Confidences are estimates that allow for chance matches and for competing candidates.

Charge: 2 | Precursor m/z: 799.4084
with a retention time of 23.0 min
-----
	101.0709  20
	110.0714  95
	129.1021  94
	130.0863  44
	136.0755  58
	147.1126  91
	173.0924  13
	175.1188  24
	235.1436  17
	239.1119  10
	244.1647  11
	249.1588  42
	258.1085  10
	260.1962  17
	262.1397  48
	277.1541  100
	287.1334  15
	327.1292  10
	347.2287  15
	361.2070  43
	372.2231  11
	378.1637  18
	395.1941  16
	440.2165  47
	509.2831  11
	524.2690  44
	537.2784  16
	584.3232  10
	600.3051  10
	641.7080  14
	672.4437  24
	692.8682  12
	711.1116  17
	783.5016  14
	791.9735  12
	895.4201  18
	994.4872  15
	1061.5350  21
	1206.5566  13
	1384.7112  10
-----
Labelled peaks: 110.0714 -> immonium H, 129.1021 -> y1-H2O, 147.1126 -> y1, 130.0863 -> y1-NH3, 1061.5350 -> y9, 101.0709 -> immonium Q, 895.4201 -> b9, 260.1962 -> y2, 537.2784 -> b6, 287.1334 -> b4, 347.2287 -> y3, 994.4872 -> b10, 173.0924 -> b2, 509.2831 -> a6
Likeliest peptide: ATGGLHTQEVEQSLK (high)
Mods: none
Molecular formula: C67H112N20O25
Monoisotopic mass: 1596.8107 Da
Explained intensity: 43%
Bond coverage: 8 of 14
Protein match: Supervillin (Svil, Q8K4L3)
Species: Mus musculus
Neutral mass: 1596.802 Da
Order not shown by the fragments: A1-T2, L5-H6, T7-E9, E11-Q12

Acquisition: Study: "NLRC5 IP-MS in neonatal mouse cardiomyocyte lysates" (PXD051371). The biological material was derived from Mus musculus. Neonatal mouse cardiomyocyte lysates were immunoprecipitated with an anti-NLRC5 antibody or control IgG to identify NLRC5-interacting proteins. Runs appear to come from two cell conditions, likely a negative control and NLRC5 overexpression. Proteins were proteolysed with trypsin. MS/MS on Q Exactive HF, fragmentation by HCD.